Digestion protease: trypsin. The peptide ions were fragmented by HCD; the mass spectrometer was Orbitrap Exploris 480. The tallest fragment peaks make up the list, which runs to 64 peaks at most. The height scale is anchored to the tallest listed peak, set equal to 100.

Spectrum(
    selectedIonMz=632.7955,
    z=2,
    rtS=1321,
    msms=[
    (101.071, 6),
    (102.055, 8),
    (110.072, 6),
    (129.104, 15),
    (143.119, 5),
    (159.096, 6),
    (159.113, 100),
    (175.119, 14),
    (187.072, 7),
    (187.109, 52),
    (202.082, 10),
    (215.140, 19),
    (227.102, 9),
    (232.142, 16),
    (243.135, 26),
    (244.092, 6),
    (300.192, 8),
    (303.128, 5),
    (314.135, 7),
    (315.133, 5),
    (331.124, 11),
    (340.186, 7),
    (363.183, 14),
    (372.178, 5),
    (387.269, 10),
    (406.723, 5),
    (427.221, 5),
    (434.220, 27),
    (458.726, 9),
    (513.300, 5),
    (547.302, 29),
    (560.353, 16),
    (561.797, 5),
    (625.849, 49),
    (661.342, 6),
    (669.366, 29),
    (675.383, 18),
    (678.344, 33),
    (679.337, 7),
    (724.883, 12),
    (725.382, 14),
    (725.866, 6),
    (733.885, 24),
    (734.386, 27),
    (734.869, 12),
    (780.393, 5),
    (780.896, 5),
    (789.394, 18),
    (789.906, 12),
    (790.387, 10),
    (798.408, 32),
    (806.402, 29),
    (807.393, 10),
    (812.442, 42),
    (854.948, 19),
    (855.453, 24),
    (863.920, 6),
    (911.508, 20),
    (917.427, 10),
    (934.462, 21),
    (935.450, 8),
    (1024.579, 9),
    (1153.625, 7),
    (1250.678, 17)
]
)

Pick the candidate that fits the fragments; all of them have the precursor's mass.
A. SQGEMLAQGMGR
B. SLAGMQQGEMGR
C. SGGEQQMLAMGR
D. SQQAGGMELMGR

C fits best.

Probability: 0.99
Identified fragments:
101.071 → imm(Q)
102.055 → imm(E)
175.119 → y1
202.082 → b3
232.142 → y2
244.092 → int GGE
303.128 → a4
315.133 → int GEQ
331.124 → b4
363.183 → y3
434.220 → y4
547.302 → y5
678.344 → y6
806.402 → y7
917.427 → y8-NH3
934.462 → y8